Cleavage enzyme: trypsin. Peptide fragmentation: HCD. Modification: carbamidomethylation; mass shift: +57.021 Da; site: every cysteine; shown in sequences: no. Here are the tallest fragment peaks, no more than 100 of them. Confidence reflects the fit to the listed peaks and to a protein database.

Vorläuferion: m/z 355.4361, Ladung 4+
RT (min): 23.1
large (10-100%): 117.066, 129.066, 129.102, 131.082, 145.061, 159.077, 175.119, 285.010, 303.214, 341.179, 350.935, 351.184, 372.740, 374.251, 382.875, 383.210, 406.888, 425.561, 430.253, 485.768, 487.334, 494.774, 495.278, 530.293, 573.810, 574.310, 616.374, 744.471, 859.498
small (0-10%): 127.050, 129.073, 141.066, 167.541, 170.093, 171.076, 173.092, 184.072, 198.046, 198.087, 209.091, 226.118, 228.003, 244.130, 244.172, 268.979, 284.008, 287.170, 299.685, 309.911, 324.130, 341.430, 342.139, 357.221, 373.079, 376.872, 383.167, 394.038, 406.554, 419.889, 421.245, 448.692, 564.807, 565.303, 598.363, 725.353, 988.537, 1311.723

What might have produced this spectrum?
GSGASAEDKELAKR (firm, 99%)

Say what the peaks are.
| m/z | ion |
|---|---|
| 175.119 | y1+ |
| 303.214 | y2+ |
| 374.251 | y3+ |
| 487.334 | y4+ |
| 244.172 | y4++ |
| 616.374 | y5+ |
| 744.471 | y6+ |
| 372.740 | y6++ |
| 859.498 | y7+ |
| 430.253 | y7++ |
| 287.170 | y7+++ |
| 988.537 | y8+ |
| 494.774 | y8++ |
| 530.293 | y9++ |
| 573.810 | y10++ |
| 382.875 | y10+++ |
| 406.554 | y11+++ |
| 425.561 | y12+++ |
| 341.179 | y13++++ |
| 145.061 | b2+ |
| 357.221 | y3-NH3+ |
| 598.363 | y5-H2O+ |
| 299.685 | y5-H2O++ |
| 421.245 | y7-H2O++ |
| 485.768 | y8-H2O++ |
| 564.807 | y10-H2O++ |
| 127.050 | b2-H2O+ |
| 184.072 | b3-H2O+ |
| 342.139 | b5-H2O+ |
| 117.066 | a2+ |
| 350.935 | parent-H2O++++ |
| 129.066 | internal GA |
| 131.082 | internal AS-CO |
| 141.066 | internal AS-H2O |
| 159.077 | internal AS |
| 244.130 | internal DK |
| 341.430 | y13++++ M+1 |
| 351.184 | parent-H2O++++ M+1 |
| 495.278 | y8++ M+1 |
| 565.303 | y10-H2O++ M+1 |
| 574.310 | y10++ M+1 |